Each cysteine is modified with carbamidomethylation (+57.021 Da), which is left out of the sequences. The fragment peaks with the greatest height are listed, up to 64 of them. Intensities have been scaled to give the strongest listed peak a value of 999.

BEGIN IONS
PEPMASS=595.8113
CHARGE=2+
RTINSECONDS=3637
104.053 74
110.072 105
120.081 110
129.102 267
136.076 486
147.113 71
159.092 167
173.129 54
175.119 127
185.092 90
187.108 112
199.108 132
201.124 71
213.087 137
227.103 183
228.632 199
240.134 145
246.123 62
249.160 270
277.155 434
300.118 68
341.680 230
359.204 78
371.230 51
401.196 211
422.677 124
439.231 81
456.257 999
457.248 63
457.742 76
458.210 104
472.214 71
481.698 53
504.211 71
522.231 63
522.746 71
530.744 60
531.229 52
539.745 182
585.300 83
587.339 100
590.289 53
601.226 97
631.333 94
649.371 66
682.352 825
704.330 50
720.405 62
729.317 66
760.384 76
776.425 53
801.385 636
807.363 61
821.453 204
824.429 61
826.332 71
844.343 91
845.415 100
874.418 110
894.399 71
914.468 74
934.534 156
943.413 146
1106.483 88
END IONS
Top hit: YLIPNAGDATR [very high, 99%]
PTMs: none
Molecular formula: C52H83N15O17
Calculated mass: 1189.6091 Da
Bond coverage: 5 of 10
Protein: TBC1 domain family member 23 (Tbc1d23, Q8K0F1)
Organism: Mus musculus
Neutral mass: 1189.608 Da
Order not shown by the fragments: Y1-L2, A6-T10
Peak annotations:
ion	m/z
y1+	175.119
y6+	590.289
y7+	704.330
y8+	801.385
y8++	401.196
y9+	914.468
y9++	457.742
b2+	277.155
a2+	249.160
immonium Y	136.076
Another precursor seems to contribute: PDSWDKDVYPEPPSR, 3+, precursor 596.61. Ions: b2+ 213.087, b3+ 300.118, y3+ 359.204, y4+ 456.257, y5+ 585.300, b5+ 601.226, y6+ 682.352, b6+ 729.317, b7+ 844.343, y7+ 845.415, b8+ 943.413, b9+ 1106.483

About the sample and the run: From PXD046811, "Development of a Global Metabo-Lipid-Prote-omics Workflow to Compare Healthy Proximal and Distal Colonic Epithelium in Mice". Organism: Mus musculus. Sample details: genotype: wild type; health: healthy. Protein cleavage by trypsin. Note that the data were acquired on Q Exactive HF-X with HCD fragmentation.